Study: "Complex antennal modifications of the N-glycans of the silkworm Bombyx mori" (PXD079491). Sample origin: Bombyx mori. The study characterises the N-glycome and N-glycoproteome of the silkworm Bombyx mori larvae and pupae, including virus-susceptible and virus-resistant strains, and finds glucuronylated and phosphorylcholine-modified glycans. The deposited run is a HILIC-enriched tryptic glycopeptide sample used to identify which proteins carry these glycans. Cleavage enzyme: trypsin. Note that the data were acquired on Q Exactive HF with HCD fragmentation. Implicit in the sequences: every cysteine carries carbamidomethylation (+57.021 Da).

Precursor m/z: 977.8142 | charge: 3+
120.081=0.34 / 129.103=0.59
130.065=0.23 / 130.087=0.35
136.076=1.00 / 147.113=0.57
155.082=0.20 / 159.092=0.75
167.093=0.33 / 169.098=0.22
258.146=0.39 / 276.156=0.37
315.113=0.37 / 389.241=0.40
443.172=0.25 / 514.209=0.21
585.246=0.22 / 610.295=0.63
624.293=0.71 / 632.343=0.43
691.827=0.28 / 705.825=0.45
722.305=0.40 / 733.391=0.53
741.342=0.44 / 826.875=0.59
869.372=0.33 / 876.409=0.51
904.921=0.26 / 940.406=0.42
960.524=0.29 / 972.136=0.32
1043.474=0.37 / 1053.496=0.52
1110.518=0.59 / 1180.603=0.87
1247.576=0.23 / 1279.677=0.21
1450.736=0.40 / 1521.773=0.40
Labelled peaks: 147.113 = y1 +K | 276.156 = y2 +E | 389.241 = y3 +L | 632.343 = y5 +GW | 733.391 = y6 +T | 960.524 = y8 +NI | 1180.603 = y10 +GY | 1279.677 = y11 +V | 1450.736 = y13 +GN | 1521.773 = y14 +A | 155.082 = b2 +PG | 315.113 = b3 +C | 443.172 = b4 +Q | 514.209 = b5 +A | 585.246 = b6 +A | 722.305 = b7 +H | 869.372 = b8 +F | 940.406 = b9 +A | 1053.496 = b10 +I | 1110.518 = b11 +G | 1247.576 = b12 +H | 624.293 = b12^2 | 705.825 = b13^2 +Y | 741.342 = b14^2 +A | 826.875 = b16^2 +GN | 876.409 = b17^2 +V | 904.921 = b18^2 +G | 1043.474 = b20^2 +YN | 129.103 = y1-H2O | 130.087 = y1-NH3 | 258.146 = y2-H2O | 972.136 = prec-NH3^3 | 120.081 = immonium F | 136.076 = immonium Y | 159.092 = immonium W
Candidates, best first:
1. PGCQAAHFAIGHYAGNVGYNITGWLEK [near certain, 99%]
Elemental formula: C133H191N37O37S
Precursor mass error: +9.7 ppm
Backbone bonds with an ion: 23 of 26
Precursor neutral mass: 2930.421 Da